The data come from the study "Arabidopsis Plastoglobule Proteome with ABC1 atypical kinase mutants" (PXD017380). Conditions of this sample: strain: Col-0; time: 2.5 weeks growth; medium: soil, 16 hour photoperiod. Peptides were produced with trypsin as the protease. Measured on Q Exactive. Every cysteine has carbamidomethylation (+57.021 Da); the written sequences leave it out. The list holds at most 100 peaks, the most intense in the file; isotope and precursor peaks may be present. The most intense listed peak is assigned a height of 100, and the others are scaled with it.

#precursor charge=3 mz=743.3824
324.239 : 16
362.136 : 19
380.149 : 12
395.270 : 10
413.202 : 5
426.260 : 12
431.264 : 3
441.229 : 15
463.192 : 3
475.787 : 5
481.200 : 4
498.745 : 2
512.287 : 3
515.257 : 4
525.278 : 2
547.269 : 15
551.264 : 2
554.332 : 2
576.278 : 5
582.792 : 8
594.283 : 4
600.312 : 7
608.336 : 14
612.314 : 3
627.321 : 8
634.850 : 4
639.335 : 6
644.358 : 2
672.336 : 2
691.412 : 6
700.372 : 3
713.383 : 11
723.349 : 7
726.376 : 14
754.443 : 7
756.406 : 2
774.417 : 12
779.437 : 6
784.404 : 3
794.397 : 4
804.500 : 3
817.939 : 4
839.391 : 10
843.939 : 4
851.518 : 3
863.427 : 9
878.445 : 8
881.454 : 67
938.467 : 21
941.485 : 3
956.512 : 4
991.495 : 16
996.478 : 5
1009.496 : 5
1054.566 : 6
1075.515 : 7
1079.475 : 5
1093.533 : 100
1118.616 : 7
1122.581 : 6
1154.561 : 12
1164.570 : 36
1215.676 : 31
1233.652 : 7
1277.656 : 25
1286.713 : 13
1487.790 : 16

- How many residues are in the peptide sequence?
  Length: 20 residues.

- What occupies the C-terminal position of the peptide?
  H = histidine.

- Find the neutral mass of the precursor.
  That works out to 2227.125 Da: (m/z − 1.00728) × 3.

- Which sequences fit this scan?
  #1 YSEITFPILAPDPATNKDVH (99%)

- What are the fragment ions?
  612.314 [y5]; 784.404 [y7]; 881.454 [y8]; 441.229 [y8++]; 996.478 [y9]; 498.745 [y9++]; 1093.533 [y10]; 547.269 [y10++]; 1164.570 [y11]; 582.792 [y11++]; 1277.656 [y12]; 639.335 [y12++]; 1487.790 [y14]; 817.939 [y15++]; 380.149 [b3]; 594.283 [b5]; 863.427 [y8-H2O]; 1075.515 [y10-H2O]; 362.136 [b3-H2O]; 576.278 [b5-H2O]; 723.349 [b6-H2O]; 395.270 [internal PILA]; 512.287 [internal PATNK]

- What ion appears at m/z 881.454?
  Identity of m/z 881.454: y8 - the last 8 residues (PATNKDVH), charge 1+.

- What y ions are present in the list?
  y5, y7, y8, y9, y10, y11, y12, y14 and y15.